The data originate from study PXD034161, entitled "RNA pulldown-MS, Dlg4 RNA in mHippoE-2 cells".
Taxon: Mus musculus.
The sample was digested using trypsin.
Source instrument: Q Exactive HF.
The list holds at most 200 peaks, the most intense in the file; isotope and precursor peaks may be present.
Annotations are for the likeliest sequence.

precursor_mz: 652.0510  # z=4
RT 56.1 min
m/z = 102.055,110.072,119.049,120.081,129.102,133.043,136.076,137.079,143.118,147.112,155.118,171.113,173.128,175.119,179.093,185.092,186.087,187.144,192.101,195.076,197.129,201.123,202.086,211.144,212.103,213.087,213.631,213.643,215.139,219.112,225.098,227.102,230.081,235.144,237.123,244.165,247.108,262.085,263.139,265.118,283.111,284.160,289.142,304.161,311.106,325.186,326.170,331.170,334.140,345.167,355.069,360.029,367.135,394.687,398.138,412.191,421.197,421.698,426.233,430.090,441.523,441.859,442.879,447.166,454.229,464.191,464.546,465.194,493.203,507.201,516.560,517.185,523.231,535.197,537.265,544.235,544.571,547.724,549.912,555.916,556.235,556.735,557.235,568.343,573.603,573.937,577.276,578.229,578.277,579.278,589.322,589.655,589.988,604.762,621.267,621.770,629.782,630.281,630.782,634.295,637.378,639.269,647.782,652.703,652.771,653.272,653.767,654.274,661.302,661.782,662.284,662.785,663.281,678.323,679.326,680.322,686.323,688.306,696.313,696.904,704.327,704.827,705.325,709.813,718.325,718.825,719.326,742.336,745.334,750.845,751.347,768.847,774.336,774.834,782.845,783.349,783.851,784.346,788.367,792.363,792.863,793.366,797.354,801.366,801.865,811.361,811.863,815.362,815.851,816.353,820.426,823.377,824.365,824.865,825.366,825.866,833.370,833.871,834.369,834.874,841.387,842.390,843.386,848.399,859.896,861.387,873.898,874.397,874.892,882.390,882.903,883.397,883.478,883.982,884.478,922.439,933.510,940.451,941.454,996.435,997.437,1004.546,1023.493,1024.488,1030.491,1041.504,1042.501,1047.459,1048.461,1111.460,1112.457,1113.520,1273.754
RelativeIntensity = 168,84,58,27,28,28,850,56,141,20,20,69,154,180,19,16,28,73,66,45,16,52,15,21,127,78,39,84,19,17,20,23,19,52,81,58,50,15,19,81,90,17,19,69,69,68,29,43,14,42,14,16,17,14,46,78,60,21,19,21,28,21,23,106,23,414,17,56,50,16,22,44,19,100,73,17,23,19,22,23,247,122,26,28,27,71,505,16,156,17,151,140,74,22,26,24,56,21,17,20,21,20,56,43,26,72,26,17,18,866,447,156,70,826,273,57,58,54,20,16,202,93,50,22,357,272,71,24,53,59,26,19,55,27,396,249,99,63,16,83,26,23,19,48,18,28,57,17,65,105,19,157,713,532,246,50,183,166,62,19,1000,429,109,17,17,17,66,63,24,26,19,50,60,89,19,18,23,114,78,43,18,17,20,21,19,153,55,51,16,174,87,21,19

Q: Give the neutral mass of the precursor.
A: Using (m/z − 1.00728) × 4, the mass is 2604.175 Da.

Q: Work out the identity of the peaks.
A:
102.06	imm. E
110.07	imm. H
133.04	imm. C(cam)
136.08	imm. Y
137.08	imm. Y iso1
173.13	internal TV-CO
175.12	y1
185.09	internal DP-CO
187.14	internal TL-CO
197.13	internal TL-H2O
201.12	internal TV
211.14	internal PL
212.10	internal PN
213.09	internal DP
215.14	internal TL
225.10	internal SH
235.14	internal VY-CO
237.12	internal YT-CO
247.11	b2-CH4SO
263.14	internal VY
265.12	internal YT
283.11	a2
289.14	y4(2+)
304.16	y2
311.11	b2
325.19	internal PNL
334.14	b3-CH4SO
367.14	internal HND
398.14	b3
412.19	y6-H2O(2+)
421.20	y6(2+)
421.70	y6(2+) iso1
441.52	b11(3+)
441.86	b11(3+) iso1
447.17	y3-NH3
454.23	internal PNLE
464.19	y3
465.19	y3 iso1
507.20	a4
517.19	b4-H2O
535.20	b4
547.72	b9-NH3(2+)
555.92	b14(3+)
556.24	b9(2+)
556.74	b9(2+) iso1
557.24	b9(2+) iso2
577.28	y4
578.28	y4 iso1
579.28	y4 iso2
604.76	b10(2+)
661.30	y5-NH3
661.78	b11(2+)
662.28	b11(2+) iso1
662.79	b11(2+) iso2
663.28	b11(2+) iso3
678.32	y5
679.33	y5 iso1
709.81	b12-NH3(2+)
718.33	b12(2+)
718.83	b12(2+) iso1
719.33	b12(2+) iso2
745.33	b6
774.34	b13-NH3(2+)
774.83	b13-NH3(2+) iso1
782.85	b13(2+)
783.35	b13(2+) iso1
783.85	b13(2+) iso2
784.35	b13(2+) iso3
823.38	y6-H2O
824.37	y6-NH3
825.37	y6-NH3 iso1
833.37	b14(2+)
833.87	b14(2+) iso1
834.37	b14(2+) iso2
834.87	b14(2+) iso3
841.39	y6
842.39	y6 iso1
843.39	y6 iso2
873.90	b15-H2O(2+)
874.40	b15-H2O(2+) iso1
874.89	b15-H2O(2+) iso2
882.39	b7
882.90	b15(2+)
922.44	y7-H2O
940.45	y7
941.45	y7 iso1
996.44	b8
997.44	b8 iso1
1023.49	y8-H2O
1024.49	y8-H2O iso1
1041.50	y8
1042.50	y8 iso1
1047.46	b9-CH4SO
1048.46	b9-CH4SO iso1
1111.46	b9
1112.46	b9 iso1

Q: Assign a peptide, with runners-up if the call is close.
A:
1. M[+15.9949]YSHPLHNDPNLETVYTLC[+57.0215]ER [99%]

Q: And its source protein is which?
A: Exosome RNA helicase MTR4 (Mtrex, Q9CZU3), residues 802 to 822; the same sequence is also encoded elsewhere (other genes: 1).

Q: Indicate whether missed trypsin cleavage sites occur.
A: Count: 0.